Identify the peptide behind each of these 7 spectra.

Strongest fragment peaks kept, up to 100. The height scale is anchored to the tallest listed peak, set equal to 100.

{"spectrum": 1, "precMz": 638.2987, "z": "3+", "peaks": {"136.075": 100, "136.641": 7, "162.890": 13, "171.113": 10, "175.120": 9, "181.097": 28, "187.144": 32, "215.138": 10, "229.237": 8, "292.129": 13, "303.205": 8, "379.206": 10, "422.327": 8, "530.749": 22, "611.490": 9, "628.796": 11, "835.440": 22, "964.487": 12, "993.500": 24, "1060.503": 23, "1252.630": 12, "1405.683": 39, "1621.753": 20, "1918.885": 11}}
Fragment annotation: imm(Y) 136.075; y1 175.120; b2 292.129; y3 379.206; y7 835.440; y8 964.487; y12 1405.683; y14 1621.753
Peptide matches: {"YQTDGPTWENDKVGFR": "strong"}
Mods: none; Share of listed intensity explained: 49%

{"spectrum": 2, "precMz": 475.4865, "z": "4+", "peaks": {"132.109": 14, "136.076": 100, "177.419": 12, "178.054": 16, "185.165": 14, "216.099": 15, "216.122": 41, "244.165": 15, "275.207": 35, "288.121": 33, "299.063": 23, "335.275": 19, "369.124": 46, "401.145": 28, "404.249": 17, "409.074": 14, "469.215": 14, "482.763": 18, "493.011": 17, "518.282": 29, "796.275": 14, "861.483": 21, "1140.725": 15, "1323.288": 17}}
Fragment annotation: imm(Y) 136.076; y2 275.207; b3 288.121; y8++ 482.763; y9++ 518.282
Peptide matches: {"SEAYAQDVAGVFRDDKK": "strong"}
Mods: none; Share of listed intensity explained: 37%

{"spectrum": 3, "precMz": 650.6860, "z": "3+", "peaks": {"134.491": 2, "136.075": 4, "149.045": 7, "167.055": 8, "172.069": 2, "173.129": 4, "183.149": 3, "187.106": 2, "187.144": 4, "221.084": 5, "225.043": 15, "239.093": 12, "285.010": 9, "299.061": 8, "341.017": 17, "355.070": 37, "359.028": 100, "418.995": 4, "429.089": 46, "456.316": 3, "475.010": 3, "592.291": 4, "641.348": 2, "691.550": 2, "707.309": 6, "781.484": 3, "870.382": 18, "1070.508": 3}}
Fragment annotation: imm(Y) 136.075; a2 187.144; b4 456.316; y5 592.291; y6 707.309; b7 781.484; y7 870.382; y9 1070.508
Peptide matches: {"TLKLPIDVSIYDSQETK": "strong"}
Mods: none; Share of listed intensity explained: 13%

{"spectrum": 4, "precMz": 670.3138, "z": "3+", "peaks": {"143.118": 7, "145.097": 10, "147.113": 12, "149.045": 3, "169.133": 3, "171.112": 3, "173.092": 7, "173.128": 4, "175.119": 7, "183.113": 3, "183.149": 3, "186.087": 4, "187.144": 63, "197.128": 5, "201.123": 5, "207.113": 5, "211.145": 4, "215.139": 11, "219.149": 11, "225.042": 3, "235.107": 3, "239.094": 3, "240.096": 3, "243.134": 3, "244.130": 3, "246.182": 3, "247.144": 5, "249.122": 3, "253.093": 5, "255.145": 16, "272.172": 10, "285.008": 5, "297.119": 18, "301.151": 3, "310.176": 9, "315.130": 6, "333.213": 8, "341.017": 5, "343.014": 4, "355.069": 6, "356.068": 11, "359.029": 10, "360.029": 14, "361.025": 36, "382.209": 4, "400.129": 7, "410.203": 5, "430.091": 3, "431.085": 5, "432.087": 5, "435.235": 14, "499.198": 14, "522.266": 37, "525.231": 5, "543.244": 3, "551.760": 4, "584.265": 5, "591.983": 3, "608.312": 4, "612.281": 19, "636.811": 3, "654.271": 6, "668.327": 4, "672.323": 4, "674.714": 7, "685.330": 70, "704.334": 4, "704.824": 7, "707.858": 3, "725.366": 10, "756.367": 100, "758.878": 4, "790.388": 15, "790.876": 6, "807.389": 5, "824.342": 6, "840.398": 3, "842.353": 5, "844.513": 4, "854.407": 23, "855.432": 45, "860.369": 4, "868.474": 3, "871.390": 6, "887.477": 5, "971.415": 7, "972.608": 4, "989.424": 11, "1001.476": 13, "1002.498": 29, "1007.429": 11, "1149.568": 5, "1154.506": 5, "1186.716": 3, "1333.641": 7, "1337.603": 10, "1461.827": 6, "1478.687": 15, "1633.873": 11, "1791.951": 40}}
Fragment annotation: int VA-CO 143.118; int VA 171.112; y1 175.119; int GQ 186.087; int AY-CO 207.113; int FV-CO 219.149; int AY 235.107; int FV 247.144; int TF 249.122; y2-NH3 255.145; y2 272.172; b3-H2O 297.119; b3 315.130; b4-H2O 410.203; y3 435.235; y4 522.266; b5-H2O 525.231; b5 543.244; b6-H2O 654.271; y5 685.330; y6 756.367; b8-H2O 842.353; y7 855.432; b8 860.369; b9-H2O 989.424; y8 1002.498; b9 1007.429; y9 1149.568; b10 1154.506
Peptide matches: {"EGQIDESTFFVAYSYPR": "very strong"}
Mods: none; Share of listed intensity explained: 44%

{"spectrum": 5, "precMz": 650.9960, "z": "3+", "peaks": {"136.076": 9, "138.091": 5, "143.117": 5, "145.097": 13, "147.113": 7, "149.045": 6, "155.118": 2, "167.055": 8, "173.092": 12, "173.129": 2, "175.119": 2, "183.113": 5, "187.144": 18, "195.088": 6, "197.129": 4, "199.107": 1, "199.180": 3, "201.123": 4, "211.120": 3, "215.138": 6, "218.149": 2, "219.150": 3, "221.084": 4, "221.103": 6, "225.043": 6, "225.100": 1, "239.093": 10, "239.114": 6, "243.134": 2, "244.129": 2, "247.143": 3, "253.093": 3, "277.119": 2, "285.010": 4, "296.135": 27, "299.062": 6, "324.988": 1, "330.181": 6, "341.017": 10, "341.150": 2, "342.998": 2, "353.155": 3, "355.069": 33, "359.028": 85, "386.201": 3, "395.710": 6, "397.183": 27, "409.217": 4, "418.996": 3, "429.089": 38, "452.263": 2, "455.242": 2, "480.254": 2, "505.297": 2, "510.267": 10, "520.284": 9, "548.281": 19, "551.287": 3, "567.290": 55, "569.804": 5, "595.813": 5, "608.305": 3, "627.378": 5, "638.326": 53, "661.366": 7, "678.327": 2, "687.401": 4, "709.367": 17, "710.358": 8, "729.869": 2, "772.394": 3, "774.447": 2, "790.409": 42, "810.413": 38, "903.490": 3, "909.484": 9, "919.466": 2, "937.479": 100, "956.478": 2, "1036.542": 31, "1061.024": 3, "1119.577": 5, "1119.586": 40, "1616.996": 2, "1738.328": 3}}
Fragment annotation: imm(Y) 136.076; y1 147.113; y2-NH3 201.123; y2 218.149; y7++ 409.217; y5 567.290; b6-NH3 638.326; y15++ 790.409
Peptide matches: {"[Gln->pyro-Glu]-QYPGILYSTAGIHPHDAK": "strong"}
Mods: cyclisation to pyroglutamate on the N-terminus; Share of listed intensity explained: 19%

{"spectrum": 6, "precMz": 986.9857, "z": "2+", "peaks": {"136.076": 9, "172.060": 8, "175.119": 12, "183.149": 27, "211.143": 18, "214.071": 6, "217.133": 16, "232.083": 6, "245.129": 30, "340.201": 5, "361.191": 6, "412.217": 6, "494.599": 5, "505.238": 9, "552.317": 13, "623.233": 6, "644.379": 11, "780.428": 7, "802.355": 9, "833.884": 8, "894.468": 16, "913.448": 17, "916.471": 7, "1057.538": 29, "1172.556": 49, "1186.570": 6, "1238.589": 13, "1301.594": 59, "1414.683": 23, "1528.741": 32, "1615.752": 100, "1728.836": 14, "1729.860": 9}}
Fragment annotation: imm(Y) 136.076; y1 175.119; int PI-CO 183.149; int PI 211.143; a2 217.133; b2 245.129; b3-H2O 340.201; int PISN 412.217; y4 552.317; y6 780.428; y7 894.468; y15++ 913.448; y8 1057.538; y9 1172.556; y10 1301.594; y11 1414.683; y12 1528.741; y13 1615.752; y14 1728.836
Peptide matches: {"FPISNLEDYNVETYLR": "very strong"}
Mods: none; Share of listed intensity explained: 82%

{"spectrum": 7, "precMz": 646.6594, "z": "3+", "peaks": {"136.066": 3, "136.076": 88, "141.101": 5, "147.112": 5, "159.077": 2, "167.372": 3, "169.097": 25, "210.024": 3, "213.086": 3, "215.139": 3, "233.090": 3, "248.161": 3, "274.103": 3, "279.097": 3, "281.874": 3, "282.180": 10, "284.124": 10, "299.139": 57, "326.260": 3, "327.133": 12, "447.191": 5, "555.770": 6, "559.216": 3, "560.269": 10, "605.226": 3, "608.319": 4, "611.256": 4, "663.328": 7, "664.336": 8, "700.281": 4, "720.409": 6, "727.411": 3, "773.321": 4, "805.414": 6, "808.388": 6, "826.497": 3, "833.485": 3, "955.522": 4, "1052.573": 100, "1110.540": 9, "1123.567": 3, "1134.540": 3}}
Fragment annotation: imm(Y) 136.076; int PA-CO 141.101; y1 147.112; int PA 169.097; int DP 213.086; int LT 215.139; y2 248.161; int YD 279.097; int PAL 282.180; int DPA 284.124; a2 299.139; b2 327.133; int YDPA 447.191; b4 605.226; y6 727.411; b6 773.321; y8 955.522; y9 1052.573
Peptide matches: {"YYYDPALPEVQTHLTK": "very strong"}
Mods: none; Share of listed intensity explained: 76%

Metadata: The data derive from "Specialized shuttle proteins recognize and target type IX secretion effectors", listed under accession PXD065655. The sample was sourced from Flavobacterium johnsoniae. Proteins were proteolysed with trypsin. Instrument of acquisition: Q Exactive Plus. Multiply charged fragments may be listed at their singly charged m/z, since the data were charge-deconvoluted.